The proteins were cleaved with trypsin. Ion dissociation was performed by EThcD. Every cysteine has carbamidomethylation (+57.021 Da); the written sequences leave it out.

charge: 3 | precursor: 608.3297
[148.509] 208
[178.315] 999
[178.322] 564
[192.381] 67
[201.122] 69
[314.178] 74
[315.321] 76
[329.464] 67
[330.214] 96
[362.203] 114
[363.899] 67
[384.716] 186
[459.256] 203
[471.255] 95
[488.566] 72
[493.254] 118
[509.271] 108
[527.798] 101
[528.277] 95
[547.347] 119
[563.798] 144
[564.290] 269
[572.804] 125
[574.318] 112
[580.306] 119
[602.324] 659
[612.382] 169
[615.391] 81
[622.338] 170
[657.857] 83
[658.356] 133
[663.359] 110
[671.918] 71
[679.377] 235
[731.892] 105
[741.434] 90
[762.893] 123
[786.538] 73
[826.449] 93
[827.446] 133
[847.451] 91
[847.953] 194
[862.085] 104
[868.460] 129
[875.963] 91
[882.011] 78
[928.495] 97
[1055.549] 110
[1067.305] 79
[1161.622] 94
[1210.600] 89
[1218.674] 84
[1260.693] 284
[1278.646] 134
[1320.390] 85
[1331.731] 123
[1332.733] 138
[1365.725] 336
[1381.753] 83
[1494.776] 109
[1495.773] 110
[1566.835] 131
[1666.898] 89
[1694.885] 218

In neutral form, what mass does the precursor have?
The value is 1821.967 Da, the product of (m/z − 1.00728) and 3.

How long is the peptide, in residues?
16 amino acid residues.

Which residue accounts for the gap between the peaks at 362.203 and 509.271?
Subtraction gives 147.068, which matches the residue mass of phenylalanine (F) (147.068).

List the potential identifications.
{"AQIEQVVQTFVAFSQK": 0.99}

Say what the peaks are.
330.214 -> c3, 362.203 -> y3, 459.256 -> c4, 493.254 -> z4, 509.271 -> y4, 528.277 -> y9 2+, 564.290 -> z5, 580.306 -> y5, 602.324 -> precursor-H2O 3+, 663.359 -> z6, 679.377 -> y6, 826.449 -> y7, 868.460 -> z15 2+, 1055.549 -> y9, 1161.622 -> c10, 1260.693 -> c11, 1331.731 -> c12, 1332.733 -> c12 M+1, 1365.725 -> z12, 1381.753 -> y12, 1494.776 -> z13, 1495.773 -> z13+H

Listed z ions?
z4, z5, z6, z12, z13 and z15.

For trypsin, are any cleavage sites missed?
No missed cleavages.

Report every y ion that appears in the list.
y3, y4, y5, y6, y7, y9 and y12.

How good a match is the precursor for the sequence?
Taking 608.3281 as the calculated m/z, the error equals +2.6 ppm.